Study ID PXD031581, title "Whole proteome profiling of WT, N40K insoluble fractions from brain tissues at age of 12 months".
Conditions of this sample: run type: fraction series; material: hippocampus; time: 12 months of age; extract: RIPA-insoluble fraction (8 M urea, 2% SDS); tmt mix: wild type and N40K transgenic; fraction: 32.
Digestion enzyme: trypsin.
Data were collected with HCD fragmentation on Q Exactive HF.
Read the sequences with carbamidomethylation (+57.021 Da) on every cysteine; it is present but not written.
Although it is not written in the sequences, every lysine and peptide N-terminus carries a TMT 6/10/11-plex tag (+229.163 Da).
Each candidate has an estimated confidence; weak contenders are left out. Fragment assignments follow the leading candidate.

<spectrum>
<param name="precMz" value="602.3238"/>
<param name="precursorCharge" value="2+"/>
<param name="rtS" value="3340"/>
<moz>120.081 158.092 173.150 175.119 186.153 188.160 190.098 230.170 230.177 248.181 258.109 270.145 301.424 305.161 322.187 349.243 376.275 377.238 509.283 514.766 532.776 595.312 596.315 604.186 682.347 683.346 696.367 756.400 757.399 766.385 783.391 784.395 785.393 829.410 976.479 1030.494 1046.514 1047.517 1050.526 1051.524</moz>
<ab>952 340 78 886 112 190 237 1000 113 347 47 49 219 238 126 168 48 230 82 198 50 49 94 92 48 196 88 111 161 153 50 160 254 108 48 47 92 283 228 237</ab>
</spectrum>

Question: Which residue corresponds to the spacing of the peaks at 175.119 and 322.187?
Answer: The gap amounts to 147.068; the matching residue is phenylalanine (F) at residue mass 147.068.

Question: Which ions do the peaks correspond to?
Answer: 175.119 y1; 322.187 y2; 696.367 y6; 377.238 b1; 595.312 b3; 682.347 b4; 783.391 b5; 158.092 y1-NH3; 305.161 y2-NH3; 349.243 a1; 120.081 immonium F; 230.170 tag ion

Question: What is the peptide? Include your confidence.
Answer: FMSSTVFR (prob. 0.99)

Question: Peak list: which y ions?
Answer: y1, y2 and y6.